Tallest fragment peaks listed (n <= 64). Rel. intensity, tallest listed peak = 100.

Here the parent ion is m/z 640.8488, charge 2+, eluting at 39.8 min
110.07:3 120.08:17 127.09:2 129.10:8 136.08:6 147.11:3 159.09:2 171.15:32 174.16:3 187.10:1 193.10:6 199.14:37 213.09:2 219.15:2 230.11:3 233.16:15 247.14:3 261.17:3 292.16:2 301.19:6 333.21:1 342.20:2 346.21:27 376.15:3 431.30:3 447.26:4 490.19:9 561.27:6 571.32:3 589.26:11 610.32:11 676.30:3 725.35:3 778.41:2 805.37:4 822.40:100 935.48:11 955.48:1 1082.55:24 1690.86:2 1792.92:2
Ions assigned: y1 +K at 147.11, y3 +VS at 333.21, y4 +N at 447.26, y5 +Y at 610.32, y6 +D at 725.35, y7 +P at 822.40, y8 +I at 935.48, y9 +F at 1082.55, b2 +VV at 199.14, b3 +F at 346.21, y1-H2O at 129.10, y7-NH3 at 805.37, a2 at 171.15, int PD at 213.09, int VF-CO at 219.15, int VF at 247.14, int PDY at 376.15, int PDYN at 490.19, int PDYNV at 589.26, int PDYNVS at 676.30, F immonium at 120.08, Y immonium at 136.08
Interpretation: VVFIPDYNVSK, firm, 99%
Chemical formula: C61H93N13O17; Calculated monoisotopic mass: 1279.6812 Da; Mass error: +1.4 ppm; Explained intensity: 82%; Bonds covered: 8 of 10

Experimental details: Digestion protease: trypsin.